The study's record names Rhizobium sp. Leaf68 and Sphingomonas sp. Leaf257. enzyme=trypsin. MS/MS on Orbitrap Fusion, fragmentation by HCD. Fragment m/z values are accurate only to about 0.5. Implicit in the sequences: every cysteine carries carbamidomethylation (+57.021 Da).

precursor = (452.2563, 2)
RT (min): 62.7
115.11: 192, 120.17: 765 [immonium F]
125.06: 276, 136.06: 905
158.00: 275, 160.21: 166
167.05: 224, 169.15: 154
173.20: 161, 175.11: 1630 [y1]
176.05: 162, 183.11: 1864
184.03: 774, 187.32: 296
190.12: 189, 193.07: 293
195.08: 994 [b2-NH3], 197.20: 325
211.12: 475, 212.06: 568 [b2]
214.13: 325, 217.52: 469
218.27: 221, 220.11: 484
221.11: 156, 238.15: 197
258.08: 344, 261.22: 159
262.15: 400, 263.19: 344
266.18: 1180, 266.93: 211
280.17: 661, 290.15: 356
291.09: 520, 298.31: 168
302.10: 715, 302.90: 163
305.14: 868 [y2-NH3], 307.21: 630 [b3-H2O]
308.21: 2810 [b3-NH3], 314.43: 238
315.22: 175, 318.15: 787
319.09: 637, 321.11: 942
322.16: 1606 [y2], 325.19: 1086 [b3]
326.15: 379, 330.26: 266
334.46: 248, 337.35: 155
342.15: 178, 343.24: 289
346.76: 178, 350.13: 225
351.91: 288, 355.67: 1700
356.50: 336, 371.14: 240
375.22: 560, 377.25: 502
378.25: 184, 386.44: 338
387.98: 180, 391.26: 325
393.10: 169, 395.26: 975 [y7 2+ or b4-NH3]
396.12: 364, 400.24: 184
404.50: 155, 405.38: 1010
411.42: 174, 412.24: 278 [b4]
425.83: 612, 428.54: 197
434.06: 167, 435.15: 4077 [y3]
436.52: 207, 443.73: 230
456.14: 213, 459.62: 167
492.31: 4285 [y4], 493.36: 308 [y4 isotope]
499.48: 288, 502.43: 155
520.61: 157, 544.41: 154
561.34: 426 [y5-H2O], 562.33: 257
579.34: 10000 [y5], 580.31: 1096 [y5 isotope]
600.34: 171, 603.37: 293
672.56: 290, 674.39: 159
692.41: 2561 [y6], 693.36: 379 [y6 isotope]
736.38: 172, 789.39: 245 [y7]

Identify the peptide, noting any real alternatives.
  NPISGIFR (high, 99%)

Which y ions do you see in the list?
y1, y2, y3, y4, y5, y6 and y7.

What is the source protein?
DUF885 domain-containing protein (N4G62_00805, A0ABU5LKV8, Sphingomonas sanguinis), residues 41 to 48.

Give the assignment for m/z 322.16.
m/z 322.16 corresponds to y2, i.e. the last 2 residues (FR), charge 1+.

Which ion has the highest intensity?
mz=579.34; ion=y5; description=the last 5 residues (SGIFR), charge 1+